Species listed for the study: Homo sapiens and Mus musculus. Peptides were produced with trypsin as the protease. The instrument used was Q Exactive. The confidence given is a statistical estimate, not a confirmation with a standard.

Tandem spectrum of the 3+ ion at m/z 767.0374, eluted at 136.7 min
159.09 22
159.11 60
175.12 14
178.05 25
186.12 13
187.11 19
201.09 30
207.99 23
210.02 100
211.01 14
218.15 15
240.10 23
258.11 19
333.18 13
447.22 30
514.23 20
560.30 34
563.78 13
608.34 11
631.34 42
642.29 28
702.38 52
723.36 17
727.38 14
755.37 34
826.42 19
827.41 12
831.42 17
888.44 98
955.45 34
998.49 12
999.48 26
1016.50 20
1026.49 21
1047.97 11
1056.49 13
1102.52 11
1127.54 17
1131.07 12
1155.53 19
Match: C(+39.99)KLEGAIAEAEQQGEAALNDAK [0.70]
Neutral mass: 2298.090 Da
Fragment assignments: 218.15 = y(2); 333.18 = y(3); 447.22 = y(4); 560.30 = y(5); 631.34 = y(6); 702.38 = y(7); 831.42 = y(8); 888.44 = y(9); 1016.50 = y(10); 514.23 = b(4); 642.29 = b(6); 755.37 = b(7); 826.42 = b(8); 955.45 = b(9); 1026.49 = b(10); 1155.53 = b(11); 998.49 = y(10)-H2O; 999.48 = y(10)-NH3; 1127.54 = y(11)-NH3; 563.78 = y(11)-H2O^2+; 727.38 = a(7); 201.09 = int. AE; 240.10 = int. EQ-H2O; 258.11 = int. EQ